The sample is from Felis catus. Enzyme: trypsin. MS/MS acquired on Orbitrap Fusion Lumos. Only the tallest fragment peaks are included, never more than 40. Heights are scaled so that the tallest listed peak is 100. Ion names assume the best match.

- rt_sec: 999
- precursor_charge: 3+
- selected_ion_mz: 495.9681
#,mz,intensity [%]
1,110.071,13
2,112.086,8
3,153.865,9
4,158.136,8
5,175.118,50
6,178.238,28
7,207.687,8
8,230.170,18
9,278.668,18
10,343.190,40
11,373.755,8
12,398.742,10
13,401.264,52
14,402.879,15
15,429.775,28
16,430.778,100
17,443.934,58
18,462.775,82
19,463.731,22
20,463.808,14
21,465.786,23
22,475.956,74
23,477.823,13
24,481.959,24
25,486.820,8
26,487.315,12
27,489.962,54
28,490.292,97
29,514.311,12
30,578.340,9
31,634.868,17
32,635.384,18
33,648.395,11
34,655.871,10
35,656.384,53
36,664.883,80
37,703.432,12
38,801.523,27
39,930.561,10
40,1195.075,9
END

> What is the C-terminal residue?
Residue: arginine (R).

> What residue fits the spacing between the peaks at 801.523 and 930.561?
Observed 129.038, residue mass 129.043, matched to glutamate (E).

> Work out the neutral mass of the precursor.
(m/z − 1.00728) × 3 = 1484.882 Da.

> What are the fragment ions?
y1 +R 175.118, y4++ +PQR 278.668, y5++ +E 343.190, b3 +(tmt)-VK(tmt)D 801.523, b3++ 401.264, b4 +E 930.561, b4++ 465.786, b5++ +P 514.311, b6++ +Q 578.340, p-H2O+++ 489.962, p-NH3+++ 490.292, imm(R-NH3) 112.086, intact tag 230.170

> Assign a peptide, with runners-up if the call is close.
(tmt)-VK(tmt)DEPQRR
Chance of being right: 0.98

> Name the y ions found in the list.
y1, y4 and y5.